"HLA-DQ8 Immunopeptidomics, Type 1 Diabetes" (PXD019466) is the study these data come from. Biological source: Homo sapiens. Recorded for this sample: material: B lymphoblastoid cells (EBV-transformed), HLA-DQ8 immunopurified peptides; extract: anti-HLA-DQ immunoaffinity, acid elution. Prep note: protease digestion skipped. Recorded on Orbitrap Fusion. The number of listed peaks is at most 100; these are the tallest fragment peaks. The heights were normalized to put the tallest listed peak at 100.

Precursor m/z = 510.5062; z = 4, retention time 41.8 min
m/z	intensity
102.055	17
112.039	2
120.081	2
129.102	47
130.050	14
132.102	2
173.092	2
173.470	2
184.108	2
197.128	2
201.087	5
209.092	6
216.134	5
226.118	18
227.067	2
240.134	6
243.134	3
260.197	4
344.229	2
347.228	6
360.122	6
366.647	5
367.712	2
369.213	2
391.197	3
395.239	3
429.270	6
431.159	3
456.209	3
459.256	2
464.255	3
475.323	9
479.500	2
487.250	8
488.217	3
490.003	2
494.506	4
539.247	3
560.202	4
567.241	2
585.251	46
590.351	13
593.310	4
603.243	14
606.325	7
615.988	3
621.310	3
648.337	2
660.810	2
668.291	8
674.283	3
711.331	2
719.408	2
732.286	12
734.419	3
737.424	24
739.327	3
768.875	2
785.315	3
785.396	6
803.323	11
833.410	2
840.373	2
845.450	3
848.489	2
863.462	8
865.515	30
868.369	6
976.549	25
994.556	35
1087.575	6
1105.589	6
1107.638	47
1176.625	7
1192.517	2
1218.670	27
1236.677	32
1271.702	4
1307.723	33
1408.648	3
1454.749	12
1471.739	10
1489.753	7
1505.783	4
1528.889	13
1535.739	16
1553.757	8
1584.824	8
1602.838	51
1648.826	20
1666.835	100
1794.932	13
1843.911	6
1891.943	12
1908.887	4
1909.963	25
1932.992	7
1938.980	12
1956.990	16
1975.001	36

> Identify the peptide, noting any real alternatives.
[+42.0106]-SDKPDM[+15.9949]AEIEKFDKSKL (prob. 99%)

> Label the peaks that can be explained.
{"102.055": "a1", "120.081": "F immonium", "130.050": "b1", "132.102": "y1", "173.092": "int(AE-CO)", "201.087": "int(AE)", "216.134": "int(KS)", "227.067": "b2-H2O", "243.134": "int(EI)", "260.197": "y2", "344.229": "int(KSK)", "347.228": "y3", "360.122": "int(PDM[+15.9949])", "366.647": "b6^2", "369.213": "y6^2", "391.197": "int(KFD)", "431.159": "int(PDM[+15.9949]A)", "456.209": "int(DKPD)", "459.256": "int(DKSK)", "475.323": "y4", "488.217": "int(KPDM[+15.9949])", "494.506": "precursor-CH4SO^4", "560.202": "int(PDM[+15.9949]AE)", "567.241": "b5-H2O", "585.251": "b5", "590.351": "y5", "668.291": "b6-CH4SO", "719.408": "y6-H2O", "732.286": "b6", "737.424": "y6", "739.327": "b7-CH4SO", "785.315": "b7-H2O", "785.396": "y13^2", "803.323": "b7", "848.489": "y7-NH3", "865.515": "y7", "868.369": "b8-CH4SO", "976.549": "y8-H2O", "994.556": "y8", "1107.638": "y9", "1218.670": "y10-H2O", "1236.677": "y10", "1307.723": "y11", "1454.749": "y12", "1505.783": "y13-CH4SO", "1602.838": "y14-CH4SO", "1648.826": "y14-H2O", "1666.835": "y14", "1794.932": "y15", "1843.911": "b16-CH4SO", "1891.943": "y16-H2O", "1909.963": "y16"}

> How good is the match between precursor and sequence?
Compared with the calculated m/z (510.5055), the error amounts to +1.4 ppm.

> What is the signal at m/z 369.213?
m/z 369.213 is assigned as y6^2, that is, the last 6 residues (FDKSKL), charge 2+.